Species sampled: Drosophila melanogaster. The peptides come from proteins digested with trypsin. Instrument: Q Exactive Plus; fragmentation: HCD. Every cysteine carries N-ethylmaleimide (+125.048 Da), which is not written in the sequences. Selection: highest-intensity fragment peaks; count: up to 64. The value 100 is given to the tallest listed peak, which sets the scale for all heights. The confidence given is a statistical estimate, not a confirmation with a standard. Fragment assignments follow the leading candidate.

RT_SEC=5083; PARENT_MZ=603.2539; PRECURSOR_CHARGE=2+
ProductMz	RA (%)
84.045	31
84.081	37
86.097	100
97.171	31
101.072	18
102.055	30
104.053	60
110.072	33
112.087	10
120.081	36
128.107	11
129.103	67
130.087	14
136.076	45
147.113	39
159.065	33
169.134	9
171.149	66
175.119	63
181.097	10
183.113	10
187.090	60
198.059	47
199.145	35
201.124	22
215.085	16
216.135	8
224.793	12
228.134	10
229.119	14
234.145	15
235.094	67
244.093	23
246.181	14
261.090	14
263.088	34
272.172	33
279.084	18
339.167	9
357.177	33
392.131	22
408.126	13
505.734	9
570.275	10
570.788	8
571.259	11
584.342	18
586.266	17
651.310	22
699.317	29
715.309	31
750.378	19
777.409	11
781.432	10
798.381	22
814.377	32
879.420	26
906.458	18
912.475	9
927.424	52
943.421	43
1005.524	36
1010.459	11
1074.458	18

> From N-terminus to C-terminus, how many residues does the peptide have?
Residues: 9.

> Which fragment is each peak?
immonium E-H2O 84.045; immonium E 102.055; immonium M 104.053; immonium R-NH3 112.087; immonium Y 136.076; y1 175.119; a2 235.094; b2 263.088; b3 392.131; parent-CH4SO^2 571.259; y4 586.266; y5-CH4SO 651.310; y5 715.309; y6-CH4SO 750.378; y6 814.377; y7-CH4SO 879.420; y7 943.421; y8-CH4SO 1010.459; y8 1074.458

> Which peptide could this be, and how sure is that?
MMEVEYTM[Oxidation]R
Assignment confidence: high

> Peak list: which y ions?
y1, y4, y5, y6, y7 and y8.

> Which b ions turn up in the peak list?
b2 and b3.

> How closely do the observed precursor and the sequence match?
+0.5 ppm, based on a calculated m/z of 603.2536.